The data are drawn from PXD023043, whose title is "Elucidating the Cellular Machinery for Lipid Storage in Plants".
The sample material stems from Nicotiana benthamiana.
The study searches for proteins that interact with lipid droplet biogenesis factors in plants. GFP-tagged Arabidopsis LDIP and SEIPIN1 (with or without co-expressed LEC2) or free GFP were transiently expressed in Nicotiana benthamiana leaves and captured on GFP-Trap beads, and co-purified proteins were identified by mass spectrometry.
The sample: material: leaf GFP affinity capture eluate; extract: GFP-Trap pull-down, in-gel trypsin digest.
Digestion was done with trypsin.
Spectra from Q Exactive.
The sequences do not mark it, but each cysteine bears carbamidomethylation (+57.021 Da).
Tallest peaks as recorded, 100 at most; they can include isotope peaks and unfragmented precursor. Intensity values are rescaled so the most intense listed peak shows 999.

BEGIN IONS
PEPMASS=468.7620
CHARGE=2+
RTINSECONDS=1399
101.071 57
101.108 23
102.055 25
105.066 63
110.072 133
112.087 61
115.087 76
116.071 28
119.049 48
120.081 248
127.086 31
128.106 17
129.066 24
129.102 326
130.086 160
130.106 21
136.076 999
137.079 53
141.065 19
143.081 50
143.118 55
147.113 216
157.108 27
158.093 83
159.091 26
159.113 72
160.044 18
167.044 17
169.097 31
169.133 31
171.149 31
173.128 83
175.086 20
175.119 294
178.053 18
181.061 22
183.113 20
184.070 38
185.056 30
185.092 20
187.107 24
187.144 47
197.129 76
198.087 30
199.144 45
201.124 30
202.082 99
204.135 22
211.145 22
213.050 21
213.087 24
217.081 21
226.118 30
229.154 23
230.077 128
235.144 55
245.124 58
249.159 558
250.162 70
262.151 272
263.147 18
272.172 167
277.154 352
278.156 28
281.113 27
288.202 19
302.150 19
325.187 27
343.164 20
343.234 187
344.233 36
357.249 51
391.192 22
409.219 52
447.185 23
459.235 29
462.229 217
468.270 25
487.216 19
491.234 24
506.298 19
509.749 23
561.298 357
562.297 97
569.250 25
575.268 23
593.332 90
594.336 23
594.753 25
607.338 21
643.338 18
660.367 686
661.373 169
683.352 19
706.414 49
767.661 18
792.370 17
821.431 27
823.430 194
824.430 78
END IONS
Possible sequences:
  IYVVAESR, high
Mods: none
Theoretical neutral mass: 935.5076 Da
Error: +1.9 ppm
Explained intensity: 56%
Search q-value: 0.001
Neutral mass: 935.509 Da
Interpreted peaks: 136.076 [immonium Y], 660.367 [y6], 249.159 [a2], 561.298 [y5], 277.154 [b2], 175.119 [y1], 262.151 [y2], 462.229 [y4], 823.430 [y7], 661.373 [y6 iso1], 562.297 [y5 iso1], 158.093 [y1-NH3], 824.430 [y7 iso1], 250.162 [a2 iso1], 112.087 [immonium R-NH3], 245.124 [y2-NH3], 137.079 [immonium Y iso1], 199.144 [int(VV)], 171.149 [int(VV-CO)], 278.156 [b2 iso1], 157.108 [y1-H2O], 102.055 [immonium E], 391.192 [y3], 217.081 [int(ES)], 643.338 [y6-NH3]